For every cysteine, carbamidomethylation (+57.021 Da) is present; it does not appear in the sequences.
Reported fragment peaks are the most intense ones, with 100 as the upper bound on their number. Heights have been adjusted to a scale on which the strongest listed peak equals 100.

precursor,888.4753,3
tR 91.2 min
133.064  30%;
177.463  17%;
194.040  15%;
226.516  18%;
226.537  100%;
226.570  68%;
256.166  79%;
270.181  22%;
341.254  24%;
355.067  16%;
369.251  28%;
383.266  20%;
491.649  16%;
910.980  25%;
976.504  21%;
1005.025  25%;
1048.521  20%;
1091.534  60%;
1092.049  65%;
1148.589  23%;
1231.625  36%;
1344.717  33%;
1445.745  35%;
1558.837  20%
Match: VGVLISSGMGGFLTLSEQNEVLREK
Probability: 90%
Chemical formula: C116H195N31O38S
Calculated mass: 2662.4000 Da
Error: +1.5 ppm
Matched intensity: 44%
Bonds covered: 7 of 24
Order not fixed by the main ion series: V1-V3, S6-F12, S16-K25
Matched peaks: 256.17 = b3, 270.18 = int GVL, 341.25 = a4, 369.25 = b4, 383.27 = int GVLI, 1091.53 = y20^2, 1231.63 = y10, 1344.72 = y11, 1445.75 = y12, 1558.84 = y13

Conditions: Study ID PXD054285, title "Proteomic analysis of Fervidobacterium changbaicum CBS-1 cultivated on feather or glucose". The analysed material came from Fervidobacterium changbaicum. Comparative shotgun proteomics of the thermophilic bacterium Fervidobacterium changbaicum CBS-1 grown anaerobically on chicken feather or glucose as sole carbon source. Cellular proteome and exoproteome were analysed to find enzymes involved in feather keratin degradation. Recorded for this sample: strain: CBS-1; genome: CP026721. Enzyme: trypsin. The instrument was Orbitrap Exploris 480.